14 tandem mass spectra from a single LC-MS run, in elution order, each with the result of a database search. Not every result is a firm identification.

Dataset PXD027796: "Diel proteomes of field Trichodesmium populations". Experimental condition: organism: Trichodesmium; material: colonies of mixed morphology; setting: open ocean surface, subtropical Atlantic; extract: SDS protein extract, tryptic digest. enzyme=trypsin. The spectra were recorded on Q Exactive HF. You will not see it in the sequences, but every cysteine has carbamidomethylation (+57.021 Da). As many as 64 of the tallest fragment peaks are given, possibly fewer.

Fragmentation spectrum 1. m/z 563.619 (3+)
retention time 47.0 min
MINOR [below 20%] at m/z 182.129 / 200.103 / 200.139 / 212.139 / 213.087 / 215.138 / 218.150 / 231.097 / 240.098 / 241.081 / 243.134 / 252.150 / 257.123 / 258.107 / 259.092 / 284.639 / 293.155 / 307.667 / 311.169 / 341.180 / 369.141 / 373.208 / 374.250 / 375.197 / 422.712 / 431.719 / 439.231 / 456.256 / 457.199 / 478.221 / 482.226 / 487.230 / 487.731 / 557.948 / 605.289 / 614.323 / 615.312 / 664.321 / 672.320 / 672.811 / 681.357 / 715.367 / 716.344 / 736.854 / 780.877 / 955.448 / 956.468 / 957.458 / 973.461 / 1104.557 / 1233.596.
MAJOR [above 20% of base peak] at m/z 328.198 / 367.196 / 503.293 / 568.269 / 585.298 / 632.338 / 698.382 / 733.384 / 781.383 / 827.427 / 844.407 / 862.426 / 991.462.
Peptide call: KAQQELEEAED[+14.0157]RTK - 0.35; else KAQQELEEAE[+14.0157]DRTK - 0.30; else KAQQELEEAEDR[+14.0157]TK - 0.25
Too few site-determining ions to place the modification firmly.
Peaks accounted for under the best match: y6 733.384, b5 585.298, y7 862.426, b6 698.382, y8 991.462, b7 827.427, y6^2 367.196, b5-NH3 568.269, b3 328.198, y13^2 13C 781.383, y8-H2O 973.461, b8 956.468, y7-H2O^2 422.712, b4-NH3 439.231, y13^2 780.877, b6-NH3 681.357, b4 456.256, int EE-H2O 241.081, b2 200.139, y9 1104.557, y7^2 431.719, int QE-H2O 240.098, b5^2 293.155, int EE-CO 231.097, int EL 243.134, y10 1233.596, int EL-CO 215.138, int QE 258.107, precursor-NH3^3 557.948, int EE 259.092, y8-H2O^2 13C 487.731, int AQ 200.103, y11-NH3^2 672.811, b5-NH3^2 284.639, y11-H2O^2 672.320, b2-H2O 182.129, y6-H2O 715.367, int QQ 257.123, y8-H2O^2 487.230, b6-NH3^2 341.180, b3-NH3 311.169

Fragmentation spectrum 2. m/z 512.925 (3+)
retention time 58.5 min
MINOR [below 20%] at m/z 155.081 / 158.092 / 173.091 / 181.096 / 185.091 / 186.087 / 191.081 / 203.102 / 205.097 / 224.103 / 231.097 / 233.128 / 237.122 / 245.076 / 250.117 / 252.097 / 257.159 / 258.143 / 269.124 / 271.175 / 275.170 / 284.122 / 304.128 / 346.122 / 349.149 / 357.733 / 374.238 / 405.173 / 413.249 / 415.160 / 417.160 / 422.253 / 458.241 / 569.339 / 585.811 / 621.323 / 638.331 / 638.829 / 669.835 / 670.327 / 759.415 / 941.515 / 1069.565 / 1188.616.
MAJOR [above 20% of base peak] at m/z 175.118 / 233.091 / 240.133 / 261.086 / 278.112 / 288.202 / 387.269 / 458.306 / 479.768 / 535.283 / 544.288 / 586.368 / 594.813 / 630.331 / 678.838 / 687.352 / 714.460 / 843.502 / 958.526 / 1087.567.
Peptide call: YPSGSGKDIGAEVQK at M+1 - 0.50; else M[+15.9949]DSMVNKEQAVLR - 0.25
More than one sequence is compatible with the scan.
Peaks accounted for under the best match: y12^2 594.813, y12 1188.616, y12-H2O^2 585.811, y2-NH3 258.143, y13^2 13C 638.829, y13^2 638.331, b4 405.173, y2 275.170, y3 374.238, y14^3 458.241, a2 233.128, y2-H2O 257.159

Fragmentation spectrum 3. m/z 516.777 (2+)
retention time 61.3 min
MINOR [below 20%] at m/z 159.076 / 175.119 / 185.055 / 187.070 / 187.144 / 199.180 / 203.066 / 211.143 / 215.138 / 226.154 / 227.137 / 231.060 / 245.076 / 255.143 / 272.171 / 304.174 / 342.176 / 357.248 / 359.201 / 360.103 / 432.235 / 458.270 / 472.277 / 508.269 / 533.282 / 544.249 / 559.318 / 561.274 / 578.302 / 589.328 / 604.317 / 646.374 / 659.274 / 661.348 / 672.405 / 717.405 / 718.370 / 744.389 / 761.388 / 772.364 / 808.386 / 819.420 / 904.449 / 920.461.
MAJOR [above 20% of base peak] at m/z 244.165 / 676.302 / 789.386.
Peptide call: RFQQ[+0.9840]DLPK - 0.95
Calculated mass: 1031.5400 Da
Peaks accounted for: b5 676.302, y2 244.165, b6 789.386, y2-H2O 226.154, b5-NH3 659.274, y3 357.248, a6 761.388, b4 561.274, b3 432.235, b2 304.174, a4 533.282, int Q[+0.9840]D 245.076, y4 472.277, b6-NH3 772.364, b4-NH3 544.249, int LP 211.143, precursor-NH3^2 508.269, y2-NH3 227.137

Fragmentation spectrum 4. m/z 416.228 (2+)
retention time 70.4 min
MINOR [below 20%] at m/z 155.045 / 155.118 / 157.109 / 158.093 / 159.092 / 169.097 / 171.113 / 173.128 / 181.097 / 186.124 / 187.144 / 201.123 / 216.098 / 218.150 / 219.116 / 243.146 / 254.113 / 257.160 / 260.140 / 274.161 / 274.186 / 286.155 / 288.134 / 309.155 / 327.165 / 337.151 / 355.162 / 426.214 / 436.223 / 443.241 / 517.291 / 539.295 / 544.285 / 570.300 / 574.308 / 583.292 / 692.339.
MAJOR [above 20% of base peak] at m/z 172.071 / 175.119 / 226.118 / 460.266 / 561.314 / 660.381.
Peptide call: GNVTWVR - 0.99
Calculated mass: 830.4399 Da
Peaks accounted for: y4 561.314, y3 460.266, b2 172.071, y1 175.119, y5 660.381, y2 274.186, b2-NH3 155.045, int TW 288.134, b4-NH3 355.162, immonium W 159.092, y2-NH3 257.160, y1-NH3 158.093, y3-NH3 443.241, int WV 286.155, int VT-CO 173.128, int TW-CO 260.140, int VT 201.123, b3-NH3 254.113, y4-NH3 544.285, a3 243.146, y1-H2O 157.109

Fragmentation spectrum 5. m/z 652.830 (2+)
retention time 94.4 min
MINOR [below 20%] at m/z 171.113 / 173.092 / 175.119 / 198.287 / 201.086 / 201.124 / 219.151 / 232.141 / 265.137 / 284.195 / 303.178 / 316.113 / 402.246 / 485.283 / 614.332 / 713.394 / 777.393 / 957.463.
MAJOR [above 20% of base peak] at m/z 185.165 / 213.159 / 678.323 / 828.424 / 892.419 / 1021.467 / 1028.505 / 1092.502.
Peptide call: unassigned

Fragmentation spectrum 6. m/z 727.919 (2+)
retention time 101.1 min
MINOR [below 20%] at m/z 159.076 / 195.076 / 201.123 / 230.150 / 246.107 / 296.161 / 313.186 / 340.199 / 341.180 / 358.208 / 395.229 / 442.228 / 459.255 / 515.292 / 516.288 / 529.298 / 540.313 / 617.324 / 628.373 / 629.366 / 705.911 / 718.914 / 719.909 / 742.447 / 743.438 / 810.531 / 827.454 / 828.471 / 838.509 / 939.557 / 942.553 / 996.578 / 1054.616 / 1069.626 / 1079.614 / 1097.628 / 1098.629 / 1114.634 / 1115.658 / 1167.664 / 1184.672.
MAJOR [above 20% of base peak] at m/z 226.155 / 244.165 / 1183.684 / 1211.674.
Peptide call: SASVR[+14.0157]IPLTGTNPK - 0.90
Calculated mass: 1453.8253 Da
Peaks accounted for: y2 244.165, b12 1211.674, y2-H2O 226.155, b5 515.292, y3-NH3 341.180, y8 827.454, b11 13C 1098.629, a11 1069.626, b6 628.373, b11 1097.628, y3 358.208, b8 838.509, b11-H2O 1079.614, b10 996.578, b2 159.076, b9 939.557, precursor-H2O^2 718.914, y3-H2O 340.199, y6 617.324, b11-H2O^2 540.313, b3 246.107, y4 459.255, y4-NH3 442.228

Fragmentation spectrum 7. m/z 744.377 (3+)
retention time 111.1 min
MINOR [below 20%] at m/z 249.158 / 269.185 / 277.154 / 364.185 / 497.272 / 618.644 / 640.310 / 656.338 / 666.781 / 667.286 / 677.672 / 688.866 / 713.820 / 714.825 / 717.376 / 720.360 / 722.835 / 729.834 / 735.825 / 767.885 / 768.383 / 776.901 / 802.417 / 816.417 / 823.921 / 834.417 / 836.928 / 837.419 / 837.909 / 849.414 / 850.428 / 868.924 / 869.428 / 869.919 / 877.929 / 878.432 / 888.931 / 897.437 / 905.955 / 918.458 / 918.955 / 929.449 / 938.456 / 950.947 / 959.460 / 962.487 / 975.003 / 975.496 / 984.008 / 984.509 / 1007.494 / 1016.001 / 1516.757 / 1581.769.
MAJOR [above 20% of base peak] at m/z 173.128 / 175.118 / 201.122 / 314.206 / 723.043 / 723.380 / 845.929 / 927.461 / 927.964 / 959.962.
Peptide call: SLLYSDITR[+14.0157]PGGNM[+15.9949]YTTRR - 0.35; else SLLYSDITR[+14.0157]P[+15.9949]GGNMYTTRR - 0.35; else SLLYSDITRPGGNM[+15.9949]YTTR[+14.0157]R - 0.15
Too few site-determining ions to place the modification firmly.
Peaks accounted for under the best match: a2 173.128, b2 201.122, y1 175.118, precursor-CH4SO^3 13C 723.380, b3 314.206, y16-CH4SO^2 13C 927.964, precursor-CH4SO^3 723.043, y15-CH4SO^2 845.929, y16^2 13C 959.962, y16-CH4SO^2 927.461, y15^2 13C 878.432, y17-CH4SO^2 13C 984.509, y15^2 877.929, y16^2 959.460, y17^2 1016.001, y17-CH4SO^2 984.008, int LY-CO 249.158, y17^3 677.672, b17^2 950.947, b14^2 768.383, y14-CH4SO^2 802.417, y17-NH3^2 1007.494, y12^2 720.360, y13^2 776.901, int LY 277.154, int LYS 364.185, y14^2 834.417, y15-H2O^2 868.924

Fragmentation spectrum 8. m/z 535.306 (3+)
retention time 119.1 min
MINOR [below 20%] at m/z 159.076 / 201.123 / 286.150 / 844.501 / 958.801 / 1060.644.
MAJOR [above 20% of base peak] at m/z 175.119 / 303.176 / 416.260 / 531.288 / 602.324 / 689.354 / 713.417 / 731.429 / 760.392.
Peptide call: KSVLTTTIASADLGGR[+14.0157] - 0.30
Peaks accounted for: y7 689.354, y8 760.392, y4 416.260, y5 531.288, y3 303.176, b7 731.429, y6 602.324, b7-H2O 713.417, int AS 159.076, y3-NH3 286.150

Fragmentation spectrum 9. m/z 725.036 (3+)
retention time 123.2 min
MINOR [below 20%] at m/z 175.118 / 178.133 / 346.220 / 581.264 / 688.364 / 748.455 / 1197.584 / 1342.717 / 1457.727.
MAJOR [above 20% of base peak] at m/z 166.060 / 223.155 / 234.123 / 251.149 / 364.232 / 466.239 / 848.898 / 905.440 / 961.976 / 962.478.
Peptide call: IHLLSGLGINSERSDN[+0.9840]YQR - 0.85
Calculated mass: 2172.0923 Da
Peaks accounted for: b2 251.149, y17^2 13C 962.478, b3 364.232, y16^2 905.440, y17^2 961.976, y15^2 848.898, y3 466.239, a2 223.155, y1 175.118, y4 581.264, b3-H2O 346.220

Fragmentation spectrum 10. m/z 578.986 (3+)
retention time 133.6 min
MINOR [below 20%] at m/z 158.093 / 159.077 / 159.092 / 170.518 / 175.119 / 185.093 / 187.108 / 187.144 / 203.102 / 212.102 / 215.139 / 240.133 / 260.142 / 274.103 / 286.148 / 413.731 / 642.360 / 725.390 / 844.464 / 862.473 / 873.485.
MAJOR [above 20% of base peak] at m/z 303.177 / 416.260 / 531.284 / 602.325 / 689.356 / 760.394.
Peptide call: MKSVLTTTIASADLGGR[+14.0157] - 0.80
Peaks accounted for: y8 760.394, y4 416.260, y7 689.356, y5 531.284, y6 602.325, y3 303.177, b8 862.473, y9 873.485, b8-H2O 844.464, y3-NH3 286.148, int AS 159.077, b6-H2O 642.360, int LT-CO 187.144, int TT 203.102, int TT-H2O 185.093, b2 260.142, int SAD 274.103, int LT 215.139, int SV 187.108

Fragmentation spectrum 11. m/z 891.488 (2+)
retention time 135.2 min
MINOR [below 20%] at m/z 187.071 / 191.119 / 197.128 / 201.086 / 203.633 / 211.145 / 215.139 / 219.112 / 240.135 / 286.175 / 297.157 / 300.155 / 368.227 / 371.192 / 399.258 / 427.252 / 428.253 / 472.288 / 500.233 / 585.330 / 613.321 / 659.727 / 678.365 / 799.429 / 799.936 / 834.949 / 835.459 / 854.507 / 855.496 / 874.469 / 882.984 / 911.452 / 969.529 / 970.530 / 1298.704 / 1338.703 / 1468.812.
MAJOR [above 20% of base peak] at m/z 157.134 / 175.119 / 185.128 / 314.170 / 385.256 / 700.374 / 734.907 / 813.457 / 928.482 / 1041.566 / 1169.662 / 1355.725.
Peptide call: no peptide assigned

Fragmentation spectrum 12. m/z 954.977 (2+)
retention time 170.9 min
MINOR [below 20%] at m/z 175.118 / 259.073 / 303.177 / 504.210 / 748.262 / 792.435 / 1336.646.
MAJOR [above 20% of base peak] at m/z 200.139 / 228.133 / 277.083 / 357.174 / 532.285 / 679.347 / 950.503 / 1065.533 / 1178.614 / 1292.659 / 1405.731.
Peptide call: none found

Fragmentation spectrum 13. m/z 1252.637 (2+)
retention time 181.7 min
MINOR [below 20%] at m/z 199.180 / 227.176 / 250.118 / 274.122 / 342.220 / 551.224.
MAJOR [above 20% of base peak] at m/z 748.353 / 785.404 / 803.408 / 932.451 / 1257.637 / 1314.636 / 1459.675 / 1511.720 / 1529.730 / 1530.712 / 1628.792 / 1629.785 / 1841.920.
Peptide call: LINYCLVVGGTGPLDEW[+15.9949]GIAGQR - 0.35
Peaks accounted for: y15 1529.730, y16 13C 1629.785, y16 1628.792, y12 1314.636, y8 932.451, y15-H2O 1511.720, y7 803.408, y11 1257.637, int INYC 551.224, int CL 274.122, b2 227.176, a2 199.180

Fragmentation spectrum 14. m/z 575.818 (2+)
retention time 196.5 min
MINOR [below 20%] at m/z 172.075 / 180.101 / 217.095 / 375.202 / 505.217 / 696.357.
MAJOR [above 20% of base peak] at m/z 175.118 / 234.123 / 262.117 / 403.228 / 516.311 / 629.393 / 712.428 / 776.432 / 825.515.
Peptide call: not identified